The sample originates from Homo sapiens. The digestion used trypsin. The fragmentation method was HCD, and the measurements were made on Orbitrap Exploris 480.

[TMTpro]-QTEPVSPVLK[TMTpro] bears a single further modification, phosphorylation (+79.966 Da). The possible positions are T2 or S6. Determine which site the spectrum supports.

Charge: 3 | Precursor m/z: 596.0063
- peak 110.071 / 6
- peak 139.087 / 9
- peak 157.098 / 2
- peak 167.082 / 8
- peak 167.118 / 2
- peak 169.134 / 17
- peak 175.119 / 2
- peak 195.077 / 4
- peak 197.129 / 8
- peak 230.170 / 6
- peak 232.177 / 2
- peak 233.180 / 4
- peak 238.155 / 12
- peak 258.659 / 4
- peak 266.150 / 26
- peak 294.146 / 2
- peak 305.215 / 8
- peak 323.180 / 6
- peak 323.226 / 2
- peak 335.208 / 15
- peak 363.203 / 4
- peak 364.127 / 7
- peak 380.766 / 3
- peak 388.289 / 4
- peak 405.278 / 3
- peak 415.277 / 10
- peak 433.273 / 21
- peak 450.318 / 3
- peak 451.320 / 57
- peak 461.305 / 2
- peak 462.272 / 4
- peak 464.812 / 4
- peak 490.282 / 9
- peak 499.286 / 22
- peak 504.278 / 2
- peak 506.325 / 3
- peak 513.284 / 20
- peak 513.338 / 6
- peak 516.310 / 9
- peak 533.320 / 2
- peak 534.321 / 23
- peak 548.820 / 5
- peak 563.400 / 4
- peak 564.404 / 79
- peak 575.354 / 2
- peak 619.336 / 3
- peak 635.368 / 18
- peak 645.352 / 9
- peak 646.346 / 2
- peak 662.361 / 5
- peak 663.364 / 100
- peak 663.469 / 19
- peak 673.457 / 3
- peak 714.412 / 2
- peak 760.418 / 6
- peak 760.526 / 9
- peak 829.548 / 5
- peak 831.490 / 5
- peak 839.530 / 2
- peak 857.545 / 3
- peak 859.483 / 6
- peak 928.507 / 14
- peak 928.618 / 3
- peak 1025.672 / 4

Looking at b2 at 534.321, b3 at 663.364 and b5 at 859.483, the match is with S6, not with T2. Result: site S6, [TMTpro]-QTEPVS[Phospho]PVLK[TMTpro].

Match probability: 0.99
What each peak is:
169.134,int PV-28
197.129,int PV
305.215,intact tag
364.127,int PVS[Phospho]
380.766,y4^2
405.278,a1
415.277,y5-98^2
433.273,b1
451.320,y1
464.812,y6-98^2
506.325,a2
513.338,y7-98^2
516.310,b2-18
534.321,b2
564.404,y2
635.368,a3
645.352,b3-18
663.364,b3
663.469,y3
760.418,b4
760.526,y4
829.548,y5-98
831.490,a5
859.483,b5
928.507,b6-98
928.618,y6-98
1025.672,y7-98